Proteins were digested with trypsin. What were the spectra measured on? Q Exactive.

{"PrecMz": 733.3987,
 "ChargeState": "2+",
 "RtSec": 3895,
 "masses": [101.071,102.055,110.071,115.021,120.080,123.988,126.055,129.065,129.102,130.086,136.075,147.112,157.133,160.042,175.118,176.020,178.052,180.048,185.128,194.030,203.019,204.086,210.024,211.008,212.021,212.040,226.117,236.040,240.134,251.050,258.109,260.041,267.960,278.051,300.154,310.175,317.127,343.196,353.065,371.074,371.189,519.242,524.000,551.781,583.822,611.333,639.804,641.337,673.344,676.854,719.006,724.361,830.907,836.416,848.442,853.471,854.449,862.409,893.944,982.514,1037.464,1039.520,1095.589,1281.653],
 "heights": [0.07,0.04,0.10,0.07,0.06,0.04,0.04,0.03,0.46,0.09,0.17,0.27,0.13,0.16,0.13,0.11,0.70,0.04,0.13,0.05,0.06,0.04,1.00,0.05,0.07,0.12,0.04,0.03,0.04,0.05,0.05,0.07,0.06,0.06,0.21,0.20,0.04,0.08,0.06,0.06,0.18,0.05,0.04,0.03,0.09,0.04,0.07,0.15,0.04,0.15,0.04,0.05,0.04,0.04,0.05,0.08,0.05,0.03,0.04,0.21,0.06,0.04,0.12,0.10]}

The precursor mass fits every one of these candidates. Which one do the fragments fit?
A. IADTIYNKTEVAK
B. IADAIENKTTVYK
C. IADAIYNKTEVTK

B.

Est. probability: 0.99
Fragment matches:
  147.112 y1+
  310.175 y2+
  611.333 y5+
  853.471 y7+
  982.514 y8+
  1095.589 y9+
  583.822 y10++
  1281.653 y11+
  641.337 y11++
  676.854 y12++
  185.128 b2+
  300.154 b3+
  371.189 b4+
  129.102 y1-H2O+
  130.086 y1-NH3+
  1039.520 b10-H2O+
  157.133 a2+
  343.196 a4+
  258.109 ADA internal
  102.055 imm E
  136.075 imm Y